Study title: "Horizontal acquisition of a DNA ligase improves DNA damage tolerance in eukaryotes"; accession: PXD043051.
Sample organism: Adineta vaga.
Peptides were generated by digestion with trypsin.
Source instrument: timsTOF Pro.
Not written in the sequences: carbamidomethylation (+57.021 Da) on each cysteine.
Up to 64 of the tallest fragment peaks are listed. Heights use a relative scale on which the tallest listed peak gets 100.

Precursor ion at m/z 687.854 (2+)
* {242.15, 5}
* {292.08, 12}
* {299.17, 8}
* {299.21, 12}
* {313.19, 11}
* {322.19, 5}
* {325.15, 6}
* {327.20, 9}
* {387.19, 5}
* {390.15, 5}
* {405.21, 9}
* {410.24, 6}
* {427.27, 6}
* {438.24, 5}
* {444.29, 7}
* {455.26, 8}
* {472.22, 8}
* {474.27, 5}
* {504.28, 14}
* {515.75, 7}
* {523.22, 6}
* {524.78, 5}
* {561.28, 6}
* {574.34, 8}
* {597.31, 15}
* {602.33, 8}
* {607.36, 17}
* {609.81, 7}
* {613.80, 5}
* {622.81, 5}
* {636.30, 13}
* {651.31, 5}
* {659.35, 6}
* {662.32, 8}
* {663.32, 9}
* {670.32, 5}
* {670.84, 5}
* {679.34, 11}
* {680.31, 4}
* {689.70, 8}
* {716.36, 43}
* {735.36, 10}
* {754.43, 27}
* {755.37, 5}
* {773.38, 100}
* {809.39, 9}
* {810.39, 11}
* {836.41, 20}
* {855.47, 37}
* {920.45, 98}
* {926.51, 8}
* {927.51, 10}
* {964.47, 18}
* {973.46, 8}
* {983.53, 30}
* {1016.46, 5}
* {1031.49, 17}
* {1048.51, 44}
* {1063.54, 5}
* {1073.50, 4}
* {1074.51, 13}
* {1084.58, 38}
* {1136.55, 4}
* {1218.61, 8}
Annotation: 242.15 is LQ internal | 299.17 is GLQ internal | 299.21 is a4+ | 327.20 is b4+ | 387.19 is y7++ | 405.21 is y3+ | 438.24 is b5-NH3+ | 455.26 is b5+ | 504.28 is y4+ | 515.75 is y9-H2O++ | 574.34 is a6+ | 602.33 is b6+ | 609.81 is y11++ | 659.35 is b7+ | 679.34 is precursor-NH3++ | 716.36 is y6+ | 755.37 is y7-H2O+ | 773.38 is y7+ | 920.45 is y8+ | 1031.49 is y9-NH3+ | 1048.51 is y9+ | 1218.61 is y11+
Top candidate: GVGLQFGPDVTER
Est. probability: 99%
Next best: n/a
Mods: none
Formula: C60H95N17O20
Calculated monoisotopic mass: 1373.6939 Da
Intensity explained: 49%
Order not fixed by the main ion series: G1-V2, G3-L4, P8-D9, T11-R13
Probably mixed in: MCTGATFYIVGR, 2+, precursor 688.33. Ions: 292.08 is b2+ | 444.29 is y4+ | 607.36 is y5+ | 754.43 is y6+ | 855.47 is y7+ | 926.51 is y8+ | 983.53 is y9+ | 1084.58 is y10+